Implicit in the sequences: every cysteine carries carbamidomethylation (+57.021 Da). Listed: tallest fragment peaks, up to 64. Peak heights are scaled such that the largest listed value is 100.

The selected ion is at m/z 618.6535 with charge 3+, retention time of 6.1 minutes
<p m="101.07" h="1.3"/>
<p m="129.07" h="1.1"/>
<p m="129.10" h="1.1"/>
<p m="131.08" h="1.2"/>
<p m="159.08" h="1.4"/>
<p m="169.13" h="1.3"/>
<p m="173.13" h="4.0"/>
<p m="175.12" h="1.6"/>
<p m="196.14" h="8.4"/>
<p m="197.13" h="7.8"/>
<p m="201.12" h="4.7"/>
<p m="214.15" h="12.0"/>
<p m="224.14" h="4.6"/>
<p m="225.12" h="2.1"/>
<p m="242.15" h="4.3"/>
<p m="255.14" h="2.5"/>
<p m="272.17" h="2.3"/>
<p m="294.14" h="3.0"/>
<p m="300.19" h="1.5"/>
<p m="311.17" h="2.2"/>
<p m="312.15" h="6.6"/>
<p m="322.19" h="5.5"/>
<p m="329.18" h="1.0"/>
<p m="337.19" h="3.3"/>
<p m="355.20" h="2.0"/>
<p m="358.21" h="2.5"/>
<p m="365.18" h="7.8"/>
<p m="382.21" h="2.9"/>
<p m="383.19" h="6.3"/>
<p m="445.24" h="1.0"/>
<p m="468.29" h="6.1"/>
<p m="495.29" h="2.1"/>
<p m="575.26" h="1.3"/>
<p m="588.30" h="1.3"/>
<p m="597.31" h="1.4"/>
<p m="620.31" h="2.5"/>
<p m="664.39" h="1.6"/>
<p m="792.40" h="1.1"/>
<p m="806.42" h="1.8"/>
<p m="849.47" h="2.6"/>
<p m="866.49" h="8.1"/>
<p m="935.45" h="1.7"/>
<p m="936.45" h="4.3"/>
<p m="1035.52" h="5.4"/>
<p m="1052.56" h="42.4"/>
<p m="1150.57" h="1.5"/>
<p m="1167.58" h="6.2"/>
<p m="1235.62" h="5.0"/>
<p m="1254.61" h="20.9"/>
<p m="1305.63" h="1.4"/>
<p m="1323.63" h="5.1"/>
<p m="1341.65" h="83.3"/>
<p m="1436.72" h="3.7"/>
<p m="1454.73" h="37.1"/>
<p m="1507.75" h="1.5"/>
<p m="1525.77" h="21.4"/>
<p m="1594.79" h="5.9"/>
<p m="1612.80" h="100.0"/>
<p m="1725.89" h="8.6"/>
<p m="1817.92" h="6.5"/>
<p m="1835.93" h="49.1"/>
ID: QLSALSSDGEGQGRPVPR
ID confidence: near certain
Mass error: -0.3 ppm
Intensity explained: 78%
Measured neutral mass: 1852.939 Da
Order taken from the database: G9-E10, G11-R14, P15-V16
Peak assignments: y1 = 175.12; y2 = 272.17; y4 = 468.29; y8 = 866.49; y10 = 1052.56; y11 = 1167.58; y12 = 1254.61; y13 = 1341.65; y14 = 1454.73; y15 = 1525.77; y16 = 1612.80; y17 = 1725.89; b2 = 242.15; b3 = 329.18; y2-17 = 255.14; y6-17 = 664.39; y8-17 = 849.47; y11-17 = 1150.57; y13-18 = 1323.63; y14-18 = 1436.72; y15-18 = 1507.75; y16-18 = 1594.79; b2-18 = 224.14; b2-17 = 225.12; b3-18 = 311.17; b3-17 = 312.15; b4-18 = 382.21; b4-17 = 383.19; b5-18 = 495.29; a1 = 101.07; a2 = 214.15; int(SA-28) = 131.08; int(SA) = 159.08; int(PV-28) = 169.13; int(LS-28) = 173.13; int(PV) = 197.13; int(LS) = 201.12

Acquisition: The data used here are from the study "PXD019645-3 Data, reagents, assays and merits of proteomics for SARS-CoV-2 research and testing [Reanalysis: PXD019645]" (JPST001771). Conditions of this sample: material: cells. Peptides were generated by digestion with trypsin. Data were collected on Orbitrap Fusion Lumos.